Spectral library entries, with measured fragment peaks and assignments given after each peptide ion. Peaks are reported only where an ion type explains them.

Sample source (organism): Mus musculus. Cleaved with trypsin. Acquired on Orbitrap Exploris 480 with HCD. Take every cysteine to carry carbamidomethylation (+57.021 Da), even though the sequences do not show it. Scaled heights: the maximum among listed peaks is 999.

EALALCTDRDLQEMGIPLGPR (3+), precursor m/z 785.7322
173.092   306 "a(2)" | 175.119   226 "y(1)" | 183.076   210 "b(2)-H2O"
201.087   673 "b(2)" | 268.165   164 "internal-GIP" | 296.160   335 "b(3)-H2O"
312.165   185 "y(3)-NH3" | 314.172   352 "b(3)" | 367.197   265 "b(4)-H2O"
385.207   203 "b(4)" | 522.304   174 "y(5)-NH3" | 539.330   999 "y(5)"
709.436   553 "y(7)" | 741.403   241 "y(13)(2+)" | 840.476   405 "y(8)"
849.433   249 "y(15)(2+)" | 929.451   934 "y(16)(2+)" | 969.521   347 "y(9)"
985.992   853 "y(17)(2+)" | 1021.514   831 "y(18)(2+)" | 1078.061   180 "y(19)(2+)"
Conf.: confident, 99%

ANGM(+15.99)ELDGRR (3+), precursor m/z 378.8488
112.087   179 "immonium R-NH3" | 158.093   114 "a(2)" | 169.060   279 "b(2)-NH3"
175.119   714 "y(1)" | 186.088   139 "b(2)" | 194.624   999 "y(3)(2+)"
225.098   191 "b(3)-H2O" | 308.681   162 "y(5)(2+)" | 364.199   160 "y(6)-H2O(2+)"
371.216   120 "y(3)-NH3" | 373.203   301 "y(6)(2+)" | 388.242   165 "y(3)"
443.230   760 "y(8)-CH4SO(2+)" | 475.233   287 "y(8)(2+)" | 486.244   185 "y(4)-NH3"
500.252   512 "y(9)-CH4SO(2+)" | 523.739   197 "y(9)-NH3(2+)" | 532.257   127 "y(9)(2+)"
599.327   115 "y(5)-NH3"
Conf.: confident, 99%

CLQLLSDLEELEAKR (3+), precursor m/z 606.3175
133.043   235 "a(1)" | 175.119   441 "y(1)" | 246.127   999 "a(2)"
274.122   218 "b(2)" | 298.139   155 "internal-LSD-H2O" | 316.151   119 "internal-LSD"
374.251   160 "y(3)" | 402.180   287 "b(3)" | 503.294   267 "y(4)"
515.263   113 "b(4)" | 595.307   155 "y(10)(2+)" | 616.379   295 "y(5)"
745.419   430 "y(6)" | 763.410   115 "y(13)-H2O(2+)" | 763.913   130 "y(13)-NH3(2+)"
874.461   422 "y(7)" | 987.542   223 "y(8)" | 1102.566   190 "y(9)"
1189.604   404 "y(10)" | 1302.683   161 "y(11)"
Conf.: confident, 99%